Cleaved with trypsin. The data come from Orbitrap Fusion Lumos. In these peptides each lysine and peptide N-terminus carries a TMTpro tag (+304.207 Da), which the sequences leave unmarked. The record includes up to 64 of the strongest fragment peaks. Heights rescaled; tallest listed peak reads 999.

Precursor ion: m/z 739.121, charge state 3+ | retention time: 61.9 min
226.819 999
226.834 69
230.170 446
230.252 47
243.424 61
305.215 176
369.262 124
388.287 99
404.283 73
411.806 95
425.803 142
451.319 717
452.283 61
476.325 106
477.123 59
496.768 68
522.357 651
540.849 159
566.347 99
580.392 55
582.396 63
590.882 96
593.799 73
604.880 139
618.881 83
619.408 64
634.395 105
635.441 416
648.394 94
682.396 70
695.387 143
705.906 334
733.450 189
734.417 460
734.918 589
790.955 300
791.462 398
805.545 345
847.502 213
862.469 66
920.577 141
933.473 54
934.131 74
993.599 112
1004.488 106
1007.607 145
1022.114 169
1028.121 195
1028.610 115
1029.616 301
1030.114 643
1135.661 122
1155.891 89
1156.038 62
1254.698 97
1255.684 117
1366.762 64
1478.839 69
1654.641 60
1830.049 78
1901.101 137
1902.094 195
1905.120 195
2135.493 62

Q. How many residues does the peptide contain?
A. 12 residues in total.

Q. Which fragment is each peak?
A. 451.319 (y1 +K), 522.357 (y2 +A), 635.441 (y3 +L), 805.545 (y5 +GL), 920.577 (y6 +D), 1007.607 (y7 +S), 1135.661 (y8 +Q), 1478.839 (y11 +ITE), 369.262 (b1^2+ +K), 425.803 (b2^2+ +I), 476.325 (b3^2+ +T), 540.849 (b4^2+ +E), 604.880 (b5^2+ +Q), 648.394 (b6^2+ +S), 705.906 (b7^2+ +D), 734.417 (b8^2+ +G), 790.955 (b9^2+ +L), 847.502 (b10^2+ +L), 733.450 (prec-NH3^3+), 305.215 (intact tag), 734.918 (b8^2+ iso1), 791.462 (b9^2+ iso1)

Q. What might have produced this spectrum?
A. KITEQSDGLLAK
Confidence: very strong

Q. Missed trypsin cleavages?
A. 1 in total, after K1.

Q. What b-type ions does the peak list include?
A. b1, b2, b3, b4, b5, b6, b7, b8, b9 and b10.

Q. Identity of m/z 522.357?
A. m/z 522.357 corresponds to y2, i.e. the last 2 residues (AK), charge 1+.